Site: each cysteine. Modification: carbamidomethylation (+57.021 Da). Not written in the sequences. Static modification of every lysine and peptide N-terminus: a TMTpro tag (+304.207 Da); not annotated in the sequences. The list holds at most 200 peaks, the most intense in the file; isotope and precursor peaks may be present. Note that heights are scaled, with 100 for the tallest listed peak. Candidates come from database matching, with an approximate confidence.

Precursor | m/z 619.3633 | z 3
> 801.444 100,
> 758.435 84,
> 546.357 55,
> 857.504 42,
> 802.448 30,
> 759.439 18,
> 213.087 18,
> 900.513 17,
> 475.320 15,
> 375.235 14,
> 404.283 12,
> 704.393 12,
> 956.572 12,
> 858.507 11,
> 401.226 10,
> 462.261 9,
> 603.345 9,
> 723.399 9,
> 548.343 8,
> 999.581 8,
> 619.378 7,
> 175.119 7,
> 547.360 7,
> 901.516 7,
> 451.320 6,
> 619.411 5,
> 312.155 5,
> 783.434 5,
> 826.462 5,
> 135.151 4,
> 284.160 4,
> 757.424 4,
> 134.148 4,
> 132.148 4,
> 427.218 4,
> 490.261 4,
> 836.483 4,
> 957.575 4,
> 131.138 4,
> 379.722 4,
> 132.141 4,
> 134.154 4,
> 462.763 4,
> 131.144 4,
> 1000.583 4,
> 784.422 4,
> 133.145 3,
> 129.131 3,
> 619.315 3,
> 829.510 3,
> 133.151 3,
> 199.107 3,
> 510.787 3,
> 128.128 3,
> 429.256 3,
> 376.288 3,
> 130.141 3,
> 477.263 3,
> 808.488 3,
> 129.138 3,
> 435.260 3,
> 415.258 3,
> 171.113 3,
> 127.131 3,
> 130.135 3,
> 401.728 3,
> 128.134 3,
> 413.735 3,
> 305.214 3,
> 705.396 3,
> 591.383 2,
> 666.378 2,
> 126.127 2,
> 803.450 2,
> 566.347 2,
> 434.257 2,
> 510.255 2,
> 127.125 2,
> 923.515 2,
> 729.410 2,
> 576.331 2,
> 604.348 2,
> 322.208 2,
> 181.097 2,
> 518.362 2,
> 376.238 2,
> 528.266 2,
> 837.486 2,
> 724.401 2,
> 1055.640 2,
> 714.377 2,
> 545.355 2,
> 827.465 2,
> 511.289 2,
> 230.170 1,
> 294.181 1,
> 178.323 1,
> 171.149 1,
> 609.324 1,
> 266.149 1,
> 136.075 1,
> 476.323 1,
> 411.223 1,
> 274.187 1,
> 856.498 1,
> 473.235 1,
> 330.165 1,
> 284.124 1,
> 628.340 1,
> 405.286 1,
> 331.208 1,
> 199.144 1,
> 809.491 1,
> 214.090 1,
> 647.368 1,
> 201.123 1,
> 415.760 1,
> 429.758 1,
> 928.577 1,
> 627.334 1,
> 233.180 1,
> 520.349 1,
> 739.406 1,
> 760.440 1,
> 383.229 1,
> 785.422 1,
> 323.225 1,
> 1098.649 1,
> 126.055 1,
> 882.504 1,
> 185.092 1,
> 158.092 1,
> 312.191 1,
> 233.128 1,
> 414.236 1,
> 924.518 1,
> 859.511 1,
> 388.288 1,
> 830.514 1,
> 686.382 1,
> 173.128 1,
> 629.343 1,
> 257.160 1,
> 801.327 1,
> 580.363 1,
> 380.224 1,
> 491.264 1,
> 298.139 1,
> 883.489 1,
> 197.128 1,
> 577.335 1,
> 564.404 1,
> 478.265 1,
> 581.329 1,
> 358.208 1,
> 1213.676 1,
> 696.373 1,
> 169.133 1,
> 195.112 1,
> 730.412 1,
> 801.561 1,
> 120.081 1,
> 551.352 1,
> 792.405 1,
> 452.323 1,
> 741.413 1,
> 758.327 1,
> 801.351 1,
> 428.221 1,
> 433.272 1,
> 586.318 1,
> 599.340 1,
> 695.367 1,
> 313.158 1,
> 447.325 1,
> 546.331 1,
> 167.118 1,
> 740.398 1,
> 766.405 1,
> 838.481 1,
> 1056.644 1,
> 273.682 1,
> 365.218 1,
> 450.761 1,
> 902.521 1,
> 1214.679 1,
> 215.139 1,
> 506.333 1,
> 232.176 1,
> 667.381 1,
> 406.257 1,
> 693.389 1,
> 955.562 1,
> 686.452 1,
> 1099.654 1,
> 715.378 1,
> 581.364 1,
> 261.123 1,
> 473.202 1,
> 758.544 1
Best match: VAAPDVVVPTLDTVR - almost certain, 99%
Matched intensity: 79%; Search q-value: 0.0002; Protein's organism: Homo sapiens; Precursor neutral mass: 1855.068 Da; Order taken from the database: none
Assignments:
y7: 801.444
b5: 758.435
b3: 546.357
b6: 857.504
y7 M+1: 802.448
b5 M+1: 759.439
internal PD: 213.087
y8: 900.513
b2: 475.320
y3: 375.235
b1: 404.283
y6: 704.393
b7: 956.572
b6 M+1: 858.507
y7++: 401.226
y5: 603.345
y9: 999.581
y1: 175.119
b3 M+1: 547.360
y8 M+1: 901.516
internal PDV: 312.155
y7-H2O: 783.434
reporter ion: 135.151
reporter ion: 134.148
reporter ion: 132.148
internal PTLD: 427.218
y4: 490.261
b7 M+1: 957.575
reporter ion: 131.138
reporter ion: 132.141
reporter ion: 134.154
reporter ion: 131.144
y9 M+1: 1000.583
y7-NH3: 784.422
reporter ion: 133.145
reporter ion: 129.131
a6: 829.510
reporter ion: 133.151
internal PT: 199.107
reporter ion: 128.128
a1: 376.288
reporter ion: 130.141
reporter ion: 129.138
internal PT-CO: 171.113
reporter ion: 127.131
reporter ion: 130.135
y7++ M+1: 401.728
reporter ion: 128.134
whole tag: 305.214
y6 M+1: 705.396
reporter ion: 126.127
y7 M+2: 803.450
reporter ion: 127.125
y5 M+1: 604.348
internal PT-H2O: 181.097
a3: 518.362
y3 M+1: 376.238
internal PTLDT: 528.266
b8: 1055.640
internal PTL-H2O: 294.181
internal VV-CO: 171.149
b2 M+1: 476.323
internal PDVV: 411.223
y2: 274.187
y4-NH3: 473.235
internal TLD: 330.165
internal APD: 284.124
b1 M+1: 405.286
internal VV: 199.144
internal PD M+1: 214.090
internal TV: 201.123
a7: 928.577
internal PTLDTV: 627.334
b5 M+2: 760.440
y7-NH3 M+1: 785.422
y10: 1098.649
y8-H2O: 882.504
internal PD-CO: 185.092
y1-NH3: 158.092
internal PTL: 312.191
b6 M+2: 859.511
a6 M+1: 830.514
y6-H2O: 686.382
internal TV-CO: 173.128
y2-NH3: 257.160
y4 M+1: 491.264
y8-NH3: 883.489
internal VP: 197.128
y3-NH3: 358.208
y11: 1213.676
internal VP-CO: 169.133
internal PTLD M+1: 428.221
y5-NH3: 586.318
internal PDV M+1: 313.158
a2: 447.325
b8 M+1: 1056.644
y8++: 450.761
y8 M+2: 902.521
y11 M+1: 1214.679
internal TL: 215.139
y10 M+1: 1099.654

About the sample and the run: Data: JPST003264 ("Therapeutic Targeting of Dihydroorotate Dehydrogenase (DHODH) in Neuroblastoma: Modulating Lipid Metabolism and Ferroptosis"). The sample comes from Homo sapiens. Sample details: strain: SK-N-BE(2)C; material: cells; medium: DMEM with 10% fetal bovine serum; mixed conditions: Regorafenib vs DMSO vehicle, DHODH shRNA knockdown vs LacZ control; fraction: fraction 7. Proteins were proteolysed with trypsin. Spectra from Orbitrap Fusion Lumos, fragmentation method HCD.